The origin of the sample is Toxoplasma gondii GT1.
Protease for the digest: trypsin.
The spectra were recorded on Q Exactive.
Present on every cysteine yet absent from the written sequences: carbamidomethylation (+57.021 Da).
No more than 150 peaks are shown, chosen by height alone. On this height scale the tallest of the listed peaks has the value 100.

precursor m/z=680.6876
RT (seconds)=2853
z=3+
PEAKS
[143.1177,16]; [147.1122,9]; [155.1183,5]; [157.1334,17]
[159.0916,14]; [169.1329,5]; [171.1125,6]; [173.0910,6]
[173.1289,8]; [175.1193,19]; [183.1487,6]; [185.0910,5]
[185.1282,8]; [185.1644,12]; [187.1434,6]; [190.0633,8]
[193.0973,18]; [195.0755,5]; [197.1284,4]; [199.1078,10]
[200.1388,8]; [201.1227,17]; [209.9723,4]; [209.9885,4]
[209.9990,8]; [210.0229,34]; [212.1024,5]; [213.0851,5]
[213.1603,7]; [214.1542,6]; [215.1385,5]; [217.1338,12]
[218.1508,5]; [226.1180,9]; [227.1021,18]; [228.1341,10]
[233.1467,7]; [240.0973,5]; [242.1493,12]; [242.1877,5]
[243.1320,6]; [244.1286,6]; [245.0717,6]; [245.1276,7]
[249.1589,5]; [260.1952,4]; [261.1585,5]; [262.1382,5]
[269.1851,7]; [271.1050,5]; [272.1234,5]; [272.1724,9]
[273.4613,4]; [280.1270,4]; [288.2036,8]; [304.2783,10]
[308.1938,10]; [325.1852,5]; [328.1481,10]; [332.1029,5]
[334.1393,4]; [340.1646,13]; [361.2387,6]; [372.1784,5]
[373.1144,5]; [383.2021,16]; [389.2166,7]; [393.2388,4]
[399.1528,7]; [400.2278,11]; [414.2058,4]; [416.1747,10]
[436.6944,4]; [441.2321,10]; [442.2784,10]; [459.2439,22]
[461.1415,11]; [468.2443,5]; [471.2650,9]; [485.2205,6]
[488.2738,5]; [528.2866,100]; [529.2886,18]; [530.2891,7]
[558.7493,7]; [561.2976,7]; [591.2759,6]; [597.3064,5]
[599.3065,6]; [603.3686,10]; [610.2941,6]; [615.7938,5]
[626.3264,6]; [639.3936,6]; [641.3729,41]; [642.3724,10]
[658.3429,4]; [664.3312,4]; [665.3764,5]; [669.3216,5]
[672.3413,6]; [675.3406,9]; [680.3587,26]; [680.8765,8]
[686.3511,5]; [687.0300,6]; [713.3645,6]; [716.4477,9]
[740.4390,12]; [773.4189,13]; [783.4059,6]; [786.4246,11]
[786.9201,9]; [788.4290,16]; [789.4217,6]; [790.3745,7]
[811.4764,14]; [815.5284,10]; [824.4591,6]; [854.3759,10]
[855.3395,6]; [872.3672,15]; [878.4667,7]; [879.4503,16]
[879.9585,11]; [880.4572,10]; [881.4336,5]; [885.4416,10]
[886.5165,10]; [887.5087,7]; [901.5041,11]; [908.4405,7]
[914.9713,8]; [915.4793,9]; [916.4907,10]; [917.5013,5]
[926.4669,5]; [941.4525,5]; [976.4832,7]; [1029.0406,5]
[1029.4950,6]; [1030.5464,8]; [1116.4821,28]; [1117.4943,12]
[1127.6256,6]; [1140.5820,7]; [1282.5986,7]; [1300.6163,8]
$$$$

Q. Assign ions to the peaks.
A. 175.1193 -> y1 +R, 400.2278 -> y3 +PQ, 471.2650 -> y4 +A, 528.2866 -> y5 +G, 641.3729 -> y6 +L, 740.4390 -> y7 +V, 811.4764 -> y8 +A, 244.1286 -> b3 +SGV, 416.1747 -> b5 +GD, 872.3672 -> b10, 1116.4821 -> b12 +PF, 1300.6163 -> b14 +LA, 383.2021 -> y3-17, 226.1180 -> b3-18, 855.3395 -> b10-17, 1282.5986 -> b14-18, 242.1493 -> internal LGA, 272.1234 -> internal VGD, 529.2886 -> y5 iso1, 530.2891 -> y5 iso2, 642.3724 -> y6 iso1, 1117.4943 -> b12 iso1

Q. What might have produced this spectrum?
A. SGVGDPSGNTPFLAVLGAPQR
How sure: very strong

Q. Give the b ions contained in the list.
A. b3, b5, b10, b12 and b14.

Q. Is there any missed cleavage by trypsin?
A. No, none.